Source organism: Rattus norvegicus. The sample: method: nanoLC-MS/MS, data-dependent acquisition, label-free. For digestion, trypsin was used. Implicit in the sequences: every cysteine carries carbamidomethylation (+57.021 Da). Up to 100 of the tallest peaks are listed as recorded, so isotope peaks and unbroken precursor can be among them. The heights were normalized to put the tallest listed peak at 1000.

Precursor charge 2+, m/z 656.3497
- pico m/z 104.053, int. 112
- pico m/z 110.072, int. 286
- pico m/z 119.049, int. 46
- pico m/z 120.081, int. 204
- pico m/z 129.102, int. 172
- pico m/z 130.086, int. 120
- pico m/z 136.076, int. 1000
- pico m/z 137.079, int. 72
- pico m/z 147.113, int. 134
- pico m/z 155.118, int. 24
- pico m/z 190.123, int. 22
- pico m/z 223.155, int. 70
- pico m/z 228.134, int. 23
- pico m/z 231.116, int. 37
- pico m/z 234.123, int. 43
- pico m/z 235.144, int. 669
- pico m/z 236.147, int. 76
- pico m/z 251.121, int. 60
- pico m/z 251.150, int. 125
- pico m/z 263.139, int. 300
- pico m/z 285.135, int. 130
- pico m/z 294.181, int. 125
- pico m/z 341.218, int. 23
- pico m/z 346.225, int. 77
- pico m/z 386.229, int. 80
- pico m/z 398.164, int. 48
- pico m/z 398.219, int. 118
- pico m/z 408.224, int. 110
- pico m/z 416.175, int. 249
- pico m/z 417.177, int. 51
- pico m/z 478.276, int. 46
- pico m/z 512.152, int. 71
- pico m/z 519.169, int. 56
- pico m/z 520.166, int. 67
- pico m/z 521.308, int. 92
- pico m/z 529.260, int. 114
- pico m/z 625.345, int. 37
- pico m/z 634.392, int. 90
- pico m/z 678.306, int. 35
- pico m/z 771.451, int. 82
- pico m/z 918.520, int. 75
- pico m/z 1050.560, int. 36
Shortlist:
1. YVMFHLINFK, 99%
Modifications: none
Elemental formula: C65H94N14O13S
Error: +0.2 ppm
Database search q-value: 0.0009
Order not shown by the fragments: Y1-V2
Peaks accounted for:
- y1, 147.113
- y2, 294.181
- y3, 408.224
- y4, 521.308
- y5, 634.392
- y6, 771.451
- y6^2, 386.229
- y7, 918.520
- b2, 263.139
- b5, 678.306
- y1-18, 129.102
- y1-17, 130.086
- a2, 235.144
- int HL-28, 223.155
- int IN, 228.134
- int VM, 231.116
- int HL, 251.150
- int FH, 285.135
- int LIN, 341.218
- int FHL, 398.219
- int MFH, 416.175
- int HLIN, 478.276
- int MFHL, 529.260
- imm. M, 104.053
- imm. H, 110.072
- imm. F, 120.081
- imm. Y, 136.076
- imm. Y M+1, 137.079
- a2 M+1, 236.147
- int MFH M+1, 417.177